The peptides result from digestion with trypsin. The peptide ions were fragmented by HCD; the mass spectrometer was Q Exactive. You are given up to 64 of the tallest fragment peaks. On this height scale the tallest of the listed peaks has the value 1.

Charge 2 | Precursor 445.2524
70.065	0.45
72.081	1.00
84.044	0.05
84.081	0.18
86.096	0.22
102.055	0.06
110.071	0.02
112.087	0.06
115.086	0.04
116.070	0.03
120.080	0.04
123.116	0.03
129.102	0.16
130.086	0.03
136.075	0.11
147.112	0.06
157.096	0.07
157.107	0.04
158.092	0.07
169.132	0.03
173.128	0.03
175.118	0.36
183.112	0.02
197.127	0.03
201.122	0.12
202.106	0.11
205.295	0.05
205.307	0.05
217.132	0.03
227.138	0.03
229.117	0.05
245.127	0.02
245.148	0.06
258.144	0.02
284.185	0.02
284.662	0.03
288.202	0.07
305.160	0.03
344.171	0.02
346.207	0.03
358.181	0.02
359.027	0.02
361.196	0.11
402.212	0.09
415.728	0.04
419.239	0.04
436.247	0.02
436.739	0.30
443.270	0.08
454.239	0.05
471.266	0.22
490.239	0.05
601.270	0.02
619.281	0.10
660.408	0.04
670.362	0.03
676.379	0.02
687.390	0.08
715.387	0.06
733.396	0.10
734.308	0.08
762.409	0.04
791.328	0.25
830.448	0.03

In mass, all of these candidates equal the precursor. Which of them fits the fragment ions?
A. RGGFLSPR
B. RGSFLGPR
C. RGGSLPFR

Answer: C
b and y ions matched to peaks: 4 for A, 4 for B and 8 for C.

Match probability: 99%
What each peak is: 70.065 immonium P; 175.118 y1; 436.739 precursor-NH3++; 471.266 b5; 86.096 immonium L/I; 733.396 y7; 402.212 y3-NH3; 687.390 a7; 443.270 a5; 158.092 y1-NH3; 112.087 immonium R-NH3; 715.387 b7; 454.239 b5-NH3; 157.107 y1-H2O; 419.239 y3; 120.080 immonium F; 305.160 y2-NH3; 284.662 b6++; 358.181 b4; 676.379 y6; 258.144 int. GSL; 436.247 precursor-H2O++
Apparently also in the isolation window: VGDEEWR (2+), giving 157.096 b2; 361.196 y2; 490.239 y3; 619.281 y4; 734.308 y5; 791.328 y6